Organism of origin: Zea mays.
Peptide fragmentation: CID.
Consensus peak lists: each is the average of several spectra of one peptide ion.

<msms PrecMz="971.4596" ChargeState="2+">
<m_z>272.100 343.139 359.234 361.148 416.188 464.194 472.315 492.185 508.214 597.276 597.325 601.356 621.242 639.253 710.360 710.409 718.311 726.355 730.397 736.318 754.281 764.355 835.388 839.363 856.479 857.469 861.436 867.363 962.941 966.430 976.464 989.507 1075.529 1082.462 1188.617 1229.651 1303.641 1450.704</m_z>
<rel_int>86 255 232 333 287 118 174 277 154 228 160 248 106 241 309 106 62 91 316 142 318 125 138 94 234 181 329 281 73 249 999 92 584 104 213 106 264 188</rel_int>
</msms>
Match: AMSAMFDLVDMEELAIR
Confidence in the match: 99%
PTMs: none
Formula: C83H136N20O27S3
Marked peaks: 976.46 is y8, 1075.53 is y9, 361.15 is b4, 861.44 is y7, 754.28 is b7, 730.40 is y6, 867.36 is b8, 492.19 is b5, 1303.64 is y11, 343.14 is b4-H2O, 966.43 is b9, 601.36 is y5, 639.25 is b6, 359.23 is y3, 1188.62 is y10, 1450.70 is y12, 472.32 is y4, 464.19 is a5, 621.24 is b6-H2O, 839.36 is a8, 272.10 is b3-H2O, 962.94 is prec-NH3 2+